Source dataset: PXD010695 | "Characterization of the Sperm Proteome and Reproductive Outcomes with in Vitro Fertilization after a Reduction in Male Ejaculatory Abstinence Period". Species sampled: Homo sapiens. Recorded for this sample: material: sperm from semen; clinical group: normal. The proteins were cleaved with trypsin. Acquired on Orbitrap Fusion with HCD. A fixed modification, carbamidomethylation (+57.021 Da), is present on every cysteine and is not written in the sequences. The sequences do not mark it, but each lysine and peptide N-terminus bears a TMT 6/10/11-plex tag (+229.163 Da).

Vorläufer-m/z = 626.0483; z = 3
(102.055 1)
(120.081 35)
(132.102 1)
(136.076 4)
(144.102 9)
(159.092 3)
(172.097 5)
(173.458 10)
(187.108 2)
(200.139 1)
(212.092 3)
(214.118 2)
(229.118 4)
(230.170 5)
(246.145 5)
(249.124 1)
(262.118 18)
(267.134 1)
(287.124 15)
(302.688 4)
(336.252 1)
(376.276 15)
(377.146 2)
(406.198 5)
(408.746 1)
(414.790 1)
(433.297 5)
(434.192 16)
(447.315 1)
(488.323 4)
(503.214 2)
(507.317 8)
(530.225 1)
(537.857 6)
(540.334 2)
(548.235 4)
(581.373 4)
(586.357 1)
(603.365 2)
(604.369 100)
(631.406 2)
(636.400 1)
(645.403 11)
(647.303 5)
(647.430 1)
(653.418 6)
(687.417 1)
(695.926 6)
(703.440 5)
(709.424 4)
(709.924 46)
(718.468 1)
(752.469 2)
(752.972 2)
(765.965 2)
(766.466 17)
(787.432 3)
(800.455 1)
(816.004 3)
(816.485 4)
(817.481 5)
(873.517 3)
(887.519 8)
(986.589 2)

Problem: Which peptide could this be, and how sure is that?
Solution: LKQFVSQELVNL, 99%

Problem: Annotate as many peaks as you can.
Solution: 102.055: Imm-E, 120.081: Imm-F, 132.102: y1, 229.118: y2-NH3, 230.170: whole tag, 246.145: y2, 414.790: b3(2+), 488.323: b4(2+), 537.857: b5(2+), 581.373: b6(2+), 636.400: b7-H2O(2+), 645.403: b7(2+), 709.924: b8(2+), 766.466: b9(2+), 816.004: b10(2+)

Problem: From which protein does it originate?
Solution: Alpha/beta hydrolase domain-containing protein 17B (ABHD17B, Q5VST6), residues 277 to 288.

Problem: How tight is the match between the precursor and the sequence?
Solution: The expected m/z is 626.0485, making the error -0.2 ppm.

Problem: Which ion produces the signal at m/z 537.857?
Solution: The annotation at m/z 537.857 is b5(2+), which stands for the first 5 residues (LKQFV), charge 2+.

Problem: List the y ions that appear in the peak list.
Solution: y1 and y2.